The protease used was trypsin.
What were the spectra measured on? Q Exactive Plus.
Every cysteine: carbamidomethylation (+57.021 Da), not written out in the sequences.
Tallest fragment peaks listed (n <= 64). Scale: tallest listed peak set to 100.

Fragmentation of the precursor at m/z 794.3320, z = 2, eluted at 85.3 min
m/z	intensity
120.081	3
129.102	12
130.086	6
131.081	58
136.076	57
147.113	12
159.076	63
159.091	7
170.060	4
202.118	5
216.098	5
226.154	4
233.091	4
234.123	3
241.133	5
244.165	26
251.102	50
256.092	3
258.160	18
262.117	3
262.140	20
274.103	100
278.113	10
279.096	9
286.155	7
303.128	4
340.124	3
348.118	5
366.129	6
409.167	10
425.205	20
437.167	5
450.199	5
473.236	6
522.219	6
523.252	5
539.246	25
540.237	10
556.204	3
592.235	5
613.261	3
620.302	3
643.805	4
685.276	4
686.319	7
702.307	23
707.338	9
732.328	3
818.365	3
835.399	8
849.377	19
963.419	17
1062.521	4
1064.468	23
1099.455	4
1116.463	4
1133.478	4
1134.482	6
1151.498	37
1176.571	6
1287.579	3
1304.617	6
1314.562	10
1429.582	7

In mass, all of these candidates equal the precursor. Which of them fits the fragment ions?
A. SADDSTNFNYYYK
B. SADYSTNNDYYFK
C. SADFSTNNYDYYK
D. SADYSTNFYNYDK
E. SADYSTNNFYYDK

Answer: D

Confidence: 99%
Assignments: b3 (274.10); b2 (159.08); a2 (131.08); Y immonium (136.08); int YS (251.10); y9 (1151.50); y4 (539.25); y5 (702.31); y8 (1064.47); y2 (262.14); y3 (425.21); y6 (849.38); y7 (963.42); y1 (147.11); y1-H2O (129.10); y10 (1314.56); int YN (278.11); int DY (279.10); y11 (1429.58); y4-NH3 (522.22); y1-NH3 (130.09); y9-NH3 (1134.48); int DYS (366.13); int DYS-H2O (348.12); int TN (216.10); b4 (437.17); int STNF (450.20); int YS-H2O (233.09); int STN (303.13); y5-NH3 (685.28); F immonium (120.08); b3-H2O (256.09); int NF-CO (234.12); int YNYD (556.20); int NF (262.12)